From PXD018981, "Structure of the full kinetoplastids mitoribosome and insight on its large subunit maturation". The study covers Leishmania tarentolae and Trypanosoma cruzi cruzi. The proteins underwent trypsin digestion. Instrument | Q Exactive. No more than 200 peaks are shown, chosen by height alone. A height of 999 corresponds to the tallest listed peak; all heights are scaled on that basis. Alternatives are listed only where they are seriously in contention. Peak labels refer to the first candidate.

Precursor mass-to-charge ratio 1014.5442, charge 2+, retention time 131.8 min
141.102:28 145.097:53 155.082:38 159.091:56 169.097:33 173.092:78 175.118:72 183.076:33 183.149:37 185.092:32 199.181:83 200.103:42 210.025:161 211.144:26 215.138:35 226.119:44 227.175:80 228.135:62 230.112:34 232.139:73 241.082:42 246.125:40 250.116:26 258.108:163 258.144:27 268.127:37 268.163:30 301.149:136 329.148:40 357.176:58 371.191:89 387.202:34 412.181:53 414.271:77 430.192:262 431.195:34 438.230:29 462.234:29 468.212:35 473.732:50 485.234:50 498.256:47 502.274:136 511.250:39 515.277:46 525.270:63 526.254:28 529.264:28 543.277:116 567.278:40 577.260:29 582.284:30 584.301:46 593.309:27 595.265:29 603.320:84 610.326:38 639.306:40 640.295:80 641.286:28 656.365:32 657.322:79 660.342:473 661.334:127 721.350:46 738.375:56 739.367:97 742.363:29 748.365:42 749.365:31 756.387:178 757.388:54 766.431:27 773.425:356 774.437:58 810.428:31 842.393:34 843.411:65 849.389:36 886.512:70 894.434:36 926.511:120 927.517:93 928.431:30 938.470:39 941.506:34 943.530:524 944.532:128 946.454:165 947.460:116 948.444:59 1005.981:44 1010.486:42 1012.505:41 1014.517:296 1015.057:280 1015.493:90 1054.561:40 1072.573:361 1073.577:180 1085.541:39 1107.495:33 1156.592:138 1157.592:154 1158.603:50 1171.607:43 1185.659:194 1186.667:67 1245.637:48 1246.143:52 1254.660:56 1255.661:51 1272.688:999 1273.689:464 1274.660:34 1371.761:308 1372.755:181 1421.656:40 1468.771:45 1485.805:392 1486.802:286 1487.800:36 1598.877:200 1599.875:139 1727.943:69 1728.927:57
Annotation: 145.097: a2 | 155.082: b2-H2O | 173.092: b2 | 175.118: y1 | 199.181: int(II-CO) | 200.103: int(AQ) | 227.175: int(II) | 228.135: int(LN) | 230.112: int(QE-CO) | 232.139: y2 | 258.108: int(QE) | 301.149: b3 | 357.176: int(ELN) | 371.191: int(QEL) | 412.181: b4-H2O | 430.192: b4 | 431.195: b4 isotope | 485.234: int(QELN) | 502.274: y6 | 525.270: b5-H2O | 526.254: b5-NH3 | 543.277: b5 | 603.320: y7 | 639.306: b6-H2O | 640.295: b6-NH3 | 657.322: b6 | 660.342: y8 | 738.375: b7-H2O | 739.367: b7-NH3 | 756.387: b7 | 757.388: b7 isotope | 773.425: y9 | 843.411: b8 | 886.512: y10 | 926.511: y11-NH3 | 927.517: y11-NH3 isotope | 943.530: y11 | 944.532: y11 isotope | 1054.561: y12-H2O | 1072.573: y12 | 1073.577: y12 isotope | 1085.541: b10 | 1185.659: y13 | 1186.667: y13 isotope | 1254.660: y14-H2O | 1255.661: y14-H2O isotope | 1272.688: y14 | 1273.689: y14 isotope | 1371.761: y15 | 1372.755: y15 isotope | 1468.771: y16-NH3 | 1485.805: y16 | 1486.802: y16 isotope | 1487.800: y16 2nd isotope | 1598.877: y17 | 1599.875: y17 isotope | 1727.943: y18
Peptide: TAQELNVSLEGIIGTGGGVGR [99%]
Modifications: none
Calculated monoisotopic mass: 2027.0647 Da
Mass error: +4.5 ppm
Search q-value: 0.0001
Measured neutral mass: 2027.074 Da